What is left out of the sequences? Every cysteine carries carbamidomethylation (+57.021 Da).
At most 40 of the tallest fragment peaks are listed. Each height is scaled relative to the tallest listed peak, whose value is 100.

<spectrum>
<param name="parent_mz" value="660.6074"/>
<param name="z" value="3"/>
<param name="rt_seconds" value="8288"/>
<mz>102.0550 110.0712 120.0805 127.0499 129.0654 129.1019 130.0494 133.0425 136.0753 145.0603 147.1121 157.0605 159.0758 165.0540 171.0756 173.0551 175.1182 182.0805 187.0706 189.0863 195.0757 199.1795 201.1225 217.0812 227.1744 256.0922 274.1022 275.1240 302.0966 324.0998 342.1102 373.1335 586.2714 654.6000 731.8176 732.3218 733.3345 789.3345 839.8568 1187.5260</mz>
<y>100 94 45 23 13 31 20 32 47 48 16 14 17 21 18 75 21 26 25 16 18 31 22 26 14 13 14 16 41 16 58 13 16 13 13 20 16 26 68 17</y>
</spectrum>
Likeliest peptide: DGETDSSTPVDHHFICY
Chance of being right: 90%
Alternatives: none found
Modified residues: only the fixed ones | Calculated monoisotopic mass: 1978.8003 Da | Intensity explained: 77% | Cleavages seen: 7 of 16 | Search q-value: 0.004 | Source protein: Ubiquitin carboxyl-terminal hydrolase (Bm13846, A0A0H5S0S1) | Neutral mass: 1978.800 Da | Residues the ladder does not order: D1-G2, S6-T8, P9-I15
Explained peaks:
mz,ion
102.0550,imm E
110.0712,imm H
173.0551,b2
839.8568,y14^2
342.1102,y2
145.0603,a2
136.0753,imm Y
120.0805,imm F
302.0966,b3
133.0425,imm C(cam)
182.0805,y1
217.0812,TD internal
789.3345,y13^2
187.0706,GE internal
732.3218,y12^2 iso1
171.0756,ST-H2O internal
159.0758,GE-CO internal
1187.5260,y9
733.3345,PVDHHF internal
586.2714,PVDHH internal
275.1240,HH internal
189.0863,ST internal
324.0998,y2-H2O
274.1022,a3
654.6000,precursor-H2O^3
731.8176,y12^2

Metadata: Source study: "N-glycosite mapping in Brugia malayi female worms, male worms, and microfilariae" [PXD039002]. This sample is of Brugia malayi origin. Proteolysis: trypsin. Mass spectrometer: Q Exactive.